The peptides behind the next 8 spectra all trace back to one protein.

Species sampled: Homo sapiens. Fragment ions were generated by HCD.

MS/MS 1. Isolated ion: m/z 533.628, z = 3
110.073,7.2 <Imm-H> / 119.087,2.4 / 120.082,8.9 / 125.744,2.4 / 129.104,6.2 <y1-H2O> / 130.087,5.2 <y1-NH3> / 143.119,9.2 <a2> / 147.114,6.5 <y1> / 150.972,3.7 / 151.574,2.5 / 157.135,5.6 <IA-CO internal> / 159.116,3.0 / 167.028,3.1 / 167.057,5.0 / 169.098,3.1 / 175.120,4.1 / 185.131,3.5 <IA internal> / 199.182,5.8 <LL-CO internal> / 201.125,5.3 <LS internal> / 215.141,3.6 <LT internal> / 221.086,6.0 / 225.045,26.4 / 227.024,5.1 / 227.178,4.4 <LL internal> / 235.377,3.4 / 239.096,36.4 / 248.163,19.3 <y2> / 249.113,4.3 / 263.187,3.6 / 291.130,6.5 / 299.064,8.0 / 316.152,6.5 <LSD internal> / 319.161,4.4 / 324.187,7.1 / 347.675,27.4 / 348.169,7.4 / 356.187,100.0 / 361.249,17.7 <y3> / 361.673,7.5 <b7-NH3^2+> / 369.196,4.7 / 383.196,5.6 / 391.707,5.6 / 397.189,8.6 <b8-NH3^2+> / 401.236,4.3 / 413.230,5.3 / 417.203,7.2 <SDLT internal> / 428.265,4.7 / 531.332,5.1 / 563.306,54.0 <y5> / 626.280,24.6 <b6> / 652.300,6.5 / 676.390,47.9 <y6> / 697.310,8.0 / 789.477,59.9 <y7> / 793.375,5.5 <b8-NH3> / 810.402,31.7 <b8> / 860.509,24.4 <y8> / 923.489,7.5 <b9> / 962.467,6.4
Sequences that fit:
- GLGHM[Oxidation]NIALLSDLTK, 99%

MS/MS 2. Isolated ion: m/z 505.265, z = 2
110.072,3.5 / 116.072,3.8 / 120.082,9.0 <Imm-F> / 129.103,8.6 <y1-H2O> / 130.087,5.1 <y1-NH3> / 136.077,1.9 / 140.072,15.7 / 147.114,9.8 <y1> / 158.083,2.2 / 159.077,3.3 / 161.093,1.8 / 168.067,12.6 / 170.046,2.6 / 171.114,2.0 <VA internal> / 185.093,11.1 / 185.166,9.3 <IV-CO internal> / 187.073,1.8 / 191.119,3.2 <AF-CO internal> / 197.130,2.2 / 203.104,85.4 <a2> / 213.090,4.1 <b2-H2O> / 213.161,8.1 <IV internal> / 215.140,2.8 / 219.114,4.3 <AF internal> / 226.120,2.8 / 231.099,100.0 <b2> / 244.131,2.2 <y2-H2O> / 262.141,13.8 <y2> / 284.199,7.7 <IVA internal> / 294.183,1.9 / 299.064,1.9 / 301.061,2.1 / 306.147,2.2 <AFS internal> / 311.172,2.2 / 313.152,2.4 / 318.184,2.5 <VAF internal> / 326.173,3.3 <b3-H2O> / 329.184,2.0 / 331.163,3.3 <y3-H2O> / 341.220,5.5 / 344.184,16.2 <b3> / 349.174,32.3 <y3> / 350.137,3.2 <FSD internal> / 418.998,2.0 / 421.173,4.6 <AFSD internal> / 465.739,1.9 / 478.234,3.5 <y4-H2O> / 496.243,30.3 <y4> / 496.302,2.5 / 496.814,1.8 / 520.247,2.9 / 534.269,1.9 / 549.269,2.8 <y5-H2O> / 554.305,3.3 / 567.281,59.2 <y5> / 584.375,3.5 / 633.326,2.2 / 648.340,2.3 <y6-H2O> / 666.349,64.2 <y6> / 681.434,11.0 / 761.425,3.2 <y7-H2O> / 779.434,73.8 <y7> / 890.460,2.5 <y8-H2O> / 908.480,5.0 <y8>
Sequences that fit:
- TEIVAFSDK, 99%

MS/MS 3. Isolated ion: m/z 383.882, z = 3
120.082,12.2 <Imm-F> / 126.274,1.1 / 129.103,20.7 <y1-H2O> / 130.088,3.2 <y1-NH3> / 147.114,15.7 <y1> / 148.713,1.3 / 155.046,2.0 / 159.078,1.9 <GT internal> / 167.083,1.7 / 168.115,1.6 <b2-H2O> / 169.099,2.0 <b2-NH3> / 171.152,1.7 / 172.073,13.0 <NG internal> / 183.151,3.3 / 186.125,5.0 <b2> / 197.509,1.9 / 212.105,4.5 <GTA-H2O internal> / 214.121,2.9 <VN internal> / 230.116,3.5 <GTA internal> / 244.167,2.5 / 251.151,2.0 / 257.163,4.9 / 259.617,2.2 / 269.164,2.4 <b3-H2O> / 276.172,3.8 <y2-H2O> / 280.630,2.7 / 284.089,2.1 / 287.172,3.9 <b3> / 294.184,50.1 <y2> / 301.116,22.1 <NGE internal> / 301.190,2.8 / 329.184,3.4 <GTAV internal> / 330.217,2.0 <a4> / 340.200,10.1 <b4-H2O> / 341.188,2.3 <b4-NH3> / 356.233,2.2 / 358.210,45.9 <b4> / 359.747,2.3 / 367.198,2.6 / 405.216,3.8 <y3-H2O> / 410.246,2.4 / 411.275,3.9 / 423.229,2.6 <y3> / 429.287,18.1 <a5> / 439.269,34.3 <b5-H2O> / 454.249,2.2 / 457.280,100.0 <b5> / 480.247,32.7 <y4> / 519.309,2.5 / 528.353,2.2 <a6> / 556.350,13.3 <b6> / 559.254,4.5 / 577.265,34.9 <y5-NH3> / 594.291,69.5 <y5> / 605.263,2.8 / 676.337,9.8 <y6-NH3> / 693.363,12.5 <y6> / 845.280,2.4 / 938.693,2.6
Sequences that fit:
- KGTAVVNGEFK, 99%

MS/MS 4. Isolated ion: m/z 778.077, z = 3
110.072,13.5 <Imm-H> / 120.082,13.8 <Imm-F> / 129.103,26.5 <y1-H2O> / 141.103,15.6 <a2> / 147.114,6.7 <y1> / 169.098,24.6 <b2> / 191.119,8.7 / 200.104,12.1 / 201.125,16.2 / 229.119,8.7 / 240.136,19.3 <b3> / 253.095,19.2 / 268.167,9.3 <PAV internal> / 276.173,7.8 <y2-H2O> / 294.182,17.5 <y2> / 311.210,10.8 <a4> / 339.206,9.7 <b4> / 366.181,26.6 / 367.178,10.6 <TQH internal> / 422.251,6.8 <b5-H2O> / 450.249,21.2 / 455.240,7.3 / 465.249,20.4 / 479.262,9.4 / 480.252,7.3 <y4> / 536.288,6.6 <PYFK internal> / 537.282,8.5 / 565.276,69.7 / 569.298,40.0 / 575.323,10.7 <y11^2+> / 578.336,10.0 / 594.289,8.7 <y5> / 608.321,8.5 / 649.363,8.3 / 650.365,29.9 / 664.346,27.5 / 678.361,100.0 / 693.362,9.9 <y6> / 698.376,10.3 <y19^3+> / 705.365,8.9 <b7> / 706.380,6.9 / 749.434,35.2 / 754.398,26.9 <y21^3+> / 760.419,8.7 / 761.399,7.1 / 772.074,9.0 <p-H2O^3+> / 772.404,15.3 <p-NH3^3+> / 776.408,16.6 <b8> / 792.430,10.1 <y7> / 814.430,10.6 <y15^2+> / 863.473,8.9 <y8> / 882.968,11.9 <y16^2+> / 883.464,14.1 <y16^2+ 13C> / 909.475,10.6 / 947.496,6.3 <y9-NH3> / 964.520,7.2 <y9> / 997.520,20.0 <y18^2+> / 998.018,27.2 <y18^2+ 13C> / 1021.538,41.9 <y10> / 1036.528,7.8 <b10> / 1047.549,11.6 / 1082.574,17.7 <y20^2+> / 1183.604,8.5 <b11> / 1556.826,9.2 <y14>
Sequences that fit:
- APAVTQHAPYFKGTAVVNGEFK, 99%

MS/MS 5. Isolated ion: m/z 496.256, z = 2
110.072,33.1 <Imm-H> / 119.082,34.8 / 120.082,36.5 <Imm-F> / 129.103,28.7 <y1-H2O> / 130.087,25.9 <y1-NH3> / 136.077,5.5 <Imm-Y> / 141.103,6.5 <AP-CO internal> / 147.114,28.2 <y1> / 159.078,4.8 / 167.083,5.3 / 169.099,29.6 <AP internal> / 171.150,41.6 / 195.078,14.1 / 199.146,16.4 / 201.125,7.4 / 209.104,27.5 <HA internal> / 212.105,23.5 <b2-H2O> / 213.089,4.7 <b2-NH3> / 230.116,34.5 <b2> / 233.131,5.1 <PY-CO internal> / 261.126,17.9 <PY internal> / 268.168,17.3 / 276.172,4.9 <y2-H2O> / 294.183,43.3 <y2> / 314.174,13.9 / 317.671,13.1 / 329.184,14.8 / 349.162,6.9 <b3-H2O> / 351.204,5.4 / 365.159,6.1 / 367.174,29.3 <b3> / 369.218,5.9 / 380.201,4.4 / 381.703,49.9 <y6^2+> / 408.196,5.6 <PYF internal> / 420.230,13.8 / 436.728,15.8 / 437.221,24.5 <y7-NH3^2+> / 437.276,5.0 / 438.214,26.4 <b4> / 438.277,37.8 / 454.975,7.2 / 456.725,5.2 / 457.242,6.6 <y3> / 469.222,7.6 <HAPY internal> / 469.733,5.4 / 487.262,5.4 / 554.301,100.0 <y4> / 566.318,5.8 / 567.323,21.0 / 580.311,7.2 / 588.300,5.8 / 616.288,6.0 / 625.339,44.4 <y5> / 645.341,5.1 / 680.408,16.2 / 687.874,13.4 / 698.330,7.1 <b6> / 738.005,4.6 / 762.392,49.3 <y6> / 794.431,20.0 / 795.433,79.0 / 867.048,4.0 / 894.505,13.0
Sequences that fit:
- TQHAPYFK, 99%

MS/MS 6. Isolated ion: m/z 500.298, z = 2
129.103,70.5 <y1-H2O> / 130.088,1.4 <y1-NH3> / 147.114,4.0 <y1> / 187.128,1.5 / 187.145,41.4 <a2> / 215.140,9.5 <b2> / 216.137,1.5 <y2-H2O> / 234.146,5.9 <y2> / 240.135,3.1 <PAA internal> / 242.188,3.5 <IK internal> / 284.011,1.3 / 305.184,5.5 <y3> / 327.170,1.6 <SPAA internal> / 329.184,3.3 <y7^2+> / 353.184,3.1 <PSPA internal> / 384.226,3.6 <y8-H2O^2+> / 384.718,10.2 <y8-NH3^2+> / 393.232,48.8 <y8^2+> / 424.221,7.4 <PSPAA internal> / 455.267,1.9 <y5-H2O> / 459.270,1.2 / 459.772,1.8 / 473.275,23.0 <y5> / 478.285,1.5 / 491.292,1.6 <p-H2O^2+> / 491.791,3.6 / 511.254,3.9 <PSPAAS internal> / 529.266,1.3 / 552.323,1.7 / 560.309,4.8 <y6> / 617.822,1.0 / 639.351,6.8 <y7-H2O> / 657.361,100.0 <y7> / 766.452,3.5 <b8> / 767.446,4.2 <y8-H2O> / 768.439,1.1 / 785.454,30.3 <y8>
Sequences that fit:
- TIKPSPAASK, 99%

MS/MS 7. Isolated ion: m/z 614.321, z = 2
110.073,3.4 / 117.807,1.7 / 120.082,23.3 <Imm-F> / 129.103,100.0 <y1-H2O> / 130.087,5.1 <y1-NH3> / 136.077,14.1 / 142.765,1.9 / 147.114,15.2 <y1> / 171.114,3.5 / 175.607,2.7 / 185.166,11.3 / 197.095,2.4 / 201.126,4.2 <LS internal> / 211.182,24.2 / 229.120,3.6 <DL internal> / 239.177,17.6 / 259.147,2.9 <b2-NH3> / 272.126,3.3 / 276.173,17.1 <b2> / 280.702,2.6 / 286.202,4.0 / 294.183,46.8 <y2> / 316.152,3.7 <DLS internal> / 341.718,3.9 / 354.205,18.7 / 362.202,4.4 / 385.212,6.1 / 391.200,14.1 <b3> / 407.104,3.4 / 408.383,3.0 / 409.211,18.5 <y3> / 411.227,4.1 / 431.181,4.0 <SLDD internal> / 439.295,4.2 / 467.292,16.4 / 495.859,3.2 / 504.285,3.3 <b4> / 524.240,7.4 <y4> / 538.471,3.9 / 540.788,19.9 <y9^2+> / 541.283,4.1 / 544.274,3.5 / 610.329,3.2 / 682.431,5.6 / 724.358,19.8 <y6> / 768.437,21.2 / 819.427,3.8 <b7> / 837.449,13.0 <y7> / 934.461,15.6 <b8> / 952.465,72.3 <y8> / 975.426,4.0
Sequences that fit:
- FKDLSLDDFK, 99%

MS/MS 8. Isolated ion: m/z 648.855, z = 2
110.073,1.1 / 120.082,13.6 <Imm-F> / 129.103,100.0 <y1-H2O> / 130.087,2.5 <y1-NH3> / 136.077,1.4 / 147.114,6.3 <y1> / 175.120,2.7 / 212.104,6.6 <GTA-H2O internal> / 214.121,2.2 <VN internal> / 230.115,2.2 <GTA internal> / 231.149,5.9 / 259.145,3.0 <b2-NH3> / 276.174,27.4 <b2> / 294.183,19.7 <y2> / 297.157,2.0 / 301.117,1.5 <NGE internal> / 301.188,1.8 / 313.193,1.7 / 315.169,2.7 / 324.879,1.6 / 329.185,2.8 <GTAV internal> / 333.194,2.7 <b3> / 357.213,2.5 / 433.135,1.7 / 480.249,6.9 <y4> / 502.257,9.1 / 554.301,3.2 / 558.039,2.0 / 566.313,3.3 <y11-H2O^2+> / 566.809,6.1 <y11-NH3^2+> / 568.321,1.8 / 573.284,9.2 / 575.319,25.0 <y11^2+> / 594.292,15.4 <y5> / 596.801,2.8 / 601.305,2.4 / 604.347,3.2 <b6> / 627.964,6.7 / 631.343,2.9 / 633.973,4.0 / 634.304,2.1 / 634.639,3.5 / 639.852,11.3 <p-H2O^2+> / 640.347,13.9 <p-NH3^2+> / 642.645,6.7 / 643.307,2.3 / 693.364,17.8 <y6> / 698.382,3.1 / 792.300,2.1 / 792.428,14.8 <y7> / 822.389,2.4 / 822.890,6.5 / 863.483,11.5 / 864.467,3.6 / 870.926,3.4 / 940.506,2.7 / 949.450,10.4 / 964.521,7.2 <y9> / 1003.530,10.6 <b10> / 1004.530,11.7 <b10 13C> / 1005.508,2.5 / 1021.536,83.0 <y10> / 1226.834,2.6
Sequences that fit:
- FKGTAVVNGEFK, 99%

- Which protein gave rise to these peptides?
  Thioredoxin-dependent peroxide reductase, mitochondrial (PRDX3, P30048).

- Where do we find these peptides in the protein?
  APAVTQHAPYFKGTAVVNGEFK (62-83), TQHAPYFK (66-73), FKGTAVVNGEFK (72-83), KGTAVVNGEFK (73-83), FKDLSLDDFK (82-91), TEIVAFSDK (110-118), GLGHMNIALLSDLTK (152-166), TIKPSPAASK (239-248).

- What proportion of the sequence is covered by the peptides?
  64 of 256 residues covered (25%).